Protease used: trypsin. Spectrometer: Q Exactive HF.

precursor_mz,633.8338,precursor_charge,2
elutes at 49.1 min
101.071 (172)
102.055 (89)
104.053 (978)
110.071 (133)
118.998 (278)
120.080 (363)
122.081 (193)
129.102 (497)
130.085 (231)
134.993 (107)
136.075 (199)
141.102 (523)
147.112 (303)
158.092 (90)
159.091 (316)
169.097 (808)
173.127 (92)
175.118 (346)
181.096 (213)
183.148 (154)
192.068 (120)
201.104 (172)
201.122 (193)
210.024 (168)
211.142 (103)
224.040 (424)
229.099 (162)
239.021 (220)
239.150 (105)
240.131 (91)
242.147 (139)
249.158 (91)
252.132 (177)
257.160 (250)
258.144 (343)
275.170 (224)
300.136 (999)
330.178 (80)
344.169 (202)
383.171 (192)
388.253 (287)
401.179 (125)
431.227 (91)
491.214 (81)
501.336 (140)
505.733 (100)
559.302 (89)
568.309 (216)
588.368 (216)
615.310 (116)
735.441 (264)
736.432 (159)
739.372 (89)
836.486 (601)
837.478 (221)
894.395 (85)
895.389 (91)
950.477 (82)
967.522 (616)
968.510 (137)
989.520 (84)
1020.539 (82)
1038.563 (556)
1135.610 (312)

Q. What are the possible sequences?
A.
- MPAMTFSLLQK, 99%

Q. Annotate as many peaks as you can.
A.
- y1, 147.112
- y2, 275.170
- y3, 388.253
- y4, 501.336
- y5, 588.368
- y6, 735.441
- y7, 836.486
- y8, 967.522
- y9, 1038.563
- y10, 1135.610
- y10²⁺, 568.309
- b2, 229.099
- b3, 300.136
- y1-H2O, 129.102
- y1-NH3, 130.085
- y2-H2O, 257.160
- y2-NH3, 258.144
- y10-H2O²⁺, 559.302
- a2, 201.104
- internal PA-CO, 141.102
- internal PA, 169.097
- internal SL-CO, 173.127
- internal SL, 201.122
- internal LQ, 242.147
- imm. Q, 101.071
- imm. M, 104.053
- imm. F, 120.080

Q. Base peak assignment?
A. m/z 300.136 is identified as b3, representing the first 3 residues (MPA), charge 1+.

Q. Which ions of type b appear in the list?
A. b2 and b3.

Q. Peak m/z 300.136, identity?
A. The ion b3 gives the peak at m/z 300.136; it corresponds to the first 3 residues (MPA), charge 1+.